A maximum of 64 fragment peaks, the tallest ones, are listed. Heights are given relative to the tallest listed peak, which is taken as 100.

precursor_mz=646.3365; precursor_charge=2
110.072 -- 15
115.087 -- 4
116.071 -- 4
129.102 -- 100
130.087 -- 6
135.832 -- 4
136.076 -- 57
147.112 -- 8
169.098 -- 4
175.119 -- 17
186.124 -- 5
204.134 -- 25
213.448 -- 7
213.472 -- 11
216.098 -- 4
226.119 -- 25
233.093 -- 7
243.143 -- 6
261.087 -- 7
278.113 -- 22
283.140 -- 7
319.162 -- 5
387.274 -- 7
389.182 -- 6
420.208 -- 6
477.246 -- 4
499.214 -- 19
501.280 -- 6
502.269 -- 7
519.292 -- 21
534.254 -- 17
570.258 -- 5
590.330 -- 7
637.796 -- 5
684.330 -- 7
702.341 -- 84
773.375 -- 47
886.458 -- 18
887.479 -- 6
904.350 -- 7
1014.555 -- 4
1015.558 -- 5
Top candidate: YNKLAPANTDGK (secure)
PTMs: none; Chemical formula: C56H90N16O19; Calculated monoisotopic mass: 1290.6568 Da; Mass error: +1.3 ppm; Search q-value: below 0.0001; Protein: Septin-7 (DPMN_193082, A0A9D3Y618); Protein's organism: Dreissena polymorpha; Order taken from the database: Y1-N2, P6-A7
Marked peaks: y1 at 147.112 | y2 at 204.134 | y3 at 319.162 | y4 at 420.208 | y5 at 534.254 | y7 at 702.341 | y8 at 773.375 | y9 at 886.458 | y10 at 1014.555 | b2 at 278.113 | b4 at 519.292 | b5 at 590.330 | y1-H2O at 129.102 | y1-NH3 at 130.087 | y2-H2O at 186.124 | y7-H2O at 684.330 | b2-NH3 at 261.087 | b3-NH3 at 389.182 | b4-H2O at 501.280 | b4-NH3 at 502.269 | int(AP) at 169.098 | int(NT) at 216.098 | int(NK) at 243.143 | int(PAN) at 283.140 | int(PANTD) at 499.214 | Imm-Y at 136.076 | y10 13C at 1015.558

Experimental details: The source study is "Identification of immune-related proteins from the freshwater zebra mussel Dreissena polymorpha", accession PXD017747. Sample: Dreissena polymorpha. The digest was prepared with trypsin. MS instrument: Q Exactive HF.